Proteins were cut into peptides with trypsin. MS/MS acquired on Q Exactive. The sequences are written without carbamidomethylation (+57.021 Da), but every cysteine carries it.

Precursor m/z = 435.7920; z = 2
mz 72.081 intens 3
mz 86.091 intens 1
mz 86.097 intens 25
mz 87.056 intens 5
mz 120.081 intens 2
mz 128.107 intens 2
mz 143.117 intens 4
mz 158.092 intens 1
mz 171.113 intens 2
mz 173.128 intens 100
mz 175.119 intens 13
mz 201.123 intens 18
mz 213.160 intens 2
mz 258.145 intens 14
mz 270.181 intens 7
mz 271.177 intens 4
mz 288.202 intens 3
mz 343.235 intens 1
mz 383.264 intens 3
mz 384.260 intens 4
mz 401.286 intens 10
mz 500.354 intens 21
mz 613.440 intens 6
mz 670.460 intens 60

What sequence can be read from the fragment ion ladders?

The precursor ion (m/z 435.7920, charge 2+) has a neutral mass of 869.569 Da.

y series, reading in from the C-terminus, initial value water plus a proton (19.018):
y1 175.119: +156.101 = R
y2 288.202: +113.083 = L/I
y3 401.286: +113.084 = L/I
y4 500.354: +99.068 = V
y5 613.440: +113.086 = L/I
y6 670.460: +57.020 = G
The gap from the last y ion to the whole peptide (MH+) is 200.12, which corresponds to a gap (could be L/I + S, or T + V, in either order)

Here is the b series, read from the N-terminus and starting from a proton (1.007):
b2 201.123: +200.116 = a gap (could be L/I + S, or T + V, in either order)
b3 258.145: +57.022 = G

Together the steps give {200.116}GLVLLR, with each open stretch written as its mass. I and L are not distinguished.

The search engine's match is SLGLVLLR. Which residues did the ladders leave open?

SL weighs 200.116, for the gap of 200.116.
Calculated mass 869.570 Da; observed 869.569 Da.

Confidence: 99%
Fragment ions: 173.13 = a_2 | 670.46 = y_6 | 86.10 = imm L/I | 500.35 = y_4 | 201.12 = b_2 | 258.15 = b_3 | 175.12 = y_1 | 401.29 = y_3 | 270.18 = internal GLV | 613.44 = y_5 | 271.18 = y_2-NH3 | 143.12 = internal LG-CO | 384.26 = y_3-NH3 | 288.20 = y_2 | 72.08 = imm V | 383.26 = internal LGLV | 213.16 = internal LV | 171.11 = internal LG | 158.09 = y_1-NH3